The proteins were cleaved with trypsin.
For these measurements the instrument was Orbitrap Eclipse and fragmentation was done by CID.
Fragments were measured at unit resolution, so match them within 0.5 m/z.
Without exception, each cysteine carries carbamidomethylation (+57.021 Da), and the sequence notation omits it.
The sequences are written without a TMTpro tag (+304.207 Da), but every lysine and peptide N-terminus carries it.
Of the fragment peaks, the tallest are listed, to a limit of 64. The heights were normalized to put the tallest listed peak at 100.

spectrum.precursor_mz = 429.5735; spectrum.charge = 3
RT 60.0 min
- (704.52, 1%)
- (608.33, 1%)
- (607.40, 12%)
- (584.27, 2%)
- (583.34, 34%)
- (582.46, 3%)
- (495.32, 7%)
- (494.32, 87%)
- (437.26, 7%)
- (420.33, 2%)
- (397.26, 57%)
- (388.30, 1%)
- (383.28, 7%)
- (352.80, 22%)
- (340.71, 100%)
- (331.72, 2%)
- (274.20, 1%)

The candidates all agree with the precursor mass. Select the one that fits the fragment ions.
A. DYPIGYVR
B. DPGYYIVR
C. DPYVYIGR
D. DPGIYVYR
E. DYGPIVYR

A; DYPIGYVR. Compare the matched b and y ions: 8 for A, 2 for B, 2 for C, 2 for D and 5 for E.

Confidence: 99%
Identified fragments:
y2: 274.20
b3^2: 340.71
y6^2: 352.80
b4^2: 397.26
y3: 437.26
y4: 494.32
y4+i: 495.32
b2: 583.34
b2+i: 584.27
y5: 607.40
y5+i: 608.33
y6: 704.52